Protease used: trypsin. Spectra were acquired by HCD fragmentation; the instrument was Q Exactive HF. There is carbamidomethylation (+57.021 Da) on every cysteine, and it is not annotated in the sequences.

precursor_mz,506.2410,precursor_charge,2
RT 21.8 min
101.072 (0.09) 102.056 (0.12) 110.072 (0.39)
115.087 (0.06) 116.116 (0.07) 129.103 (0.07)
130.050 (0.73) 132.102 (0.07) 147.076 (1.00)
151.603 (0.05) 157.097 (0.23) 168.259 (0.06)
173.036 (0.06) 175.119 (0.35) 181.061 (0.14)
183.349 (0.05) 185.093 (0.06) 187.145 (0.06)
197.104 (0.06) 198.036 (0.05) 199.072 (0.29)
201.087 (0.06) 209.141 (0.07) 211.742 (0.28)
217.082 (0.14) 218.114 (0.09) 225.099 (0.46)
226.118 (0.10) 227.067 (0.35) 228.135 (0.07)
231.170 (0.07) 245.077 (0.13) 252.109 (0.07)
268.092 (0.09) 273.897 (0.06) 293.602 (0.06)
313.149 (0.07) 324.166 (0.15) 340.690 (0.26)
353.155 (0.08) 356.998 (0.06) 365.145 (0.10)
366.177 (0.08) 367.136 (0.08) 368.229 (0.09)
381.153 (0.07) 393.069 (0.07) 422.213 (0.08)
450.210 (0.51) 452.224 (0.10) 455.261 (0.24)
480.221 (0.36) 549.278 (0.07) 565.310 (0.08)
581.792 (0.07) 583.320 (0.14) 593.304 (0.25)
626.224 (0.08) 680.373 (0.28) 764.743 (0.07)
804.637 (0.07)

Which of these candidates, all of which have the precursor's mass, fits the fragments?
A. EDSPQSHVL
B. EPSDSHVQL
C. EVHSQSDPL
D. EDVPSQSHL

Pick A, EDSPQSHVL. Per candidate, the matched b and y ions number 9 for A, 2 for B, 2 for C and 2 for D.

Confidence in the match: almost certain
Annotation: 450.210 [int. PQSH]; 110.072 [imm H]; 227.067 [b2-H2O]; 680.373 [y6]; 340.690 [y6++]; 455.261 [y4]; 324.166 [int. SHV]; 583.320 [y5]; 217.082 [a2]; 245.077 [b2]; 102.056 [a1]; 452.224 [int. QSHV]; 101.072 [imm Q]; 368.229 [y3]; 353.155 [int. QSH]; 565.310 [y5-H2O]; 231.170 [y2]; 313.149 [int. SPQ]; 132.102 [y1]; 228.135 [y4++]; 549.278 [int. PQSHV]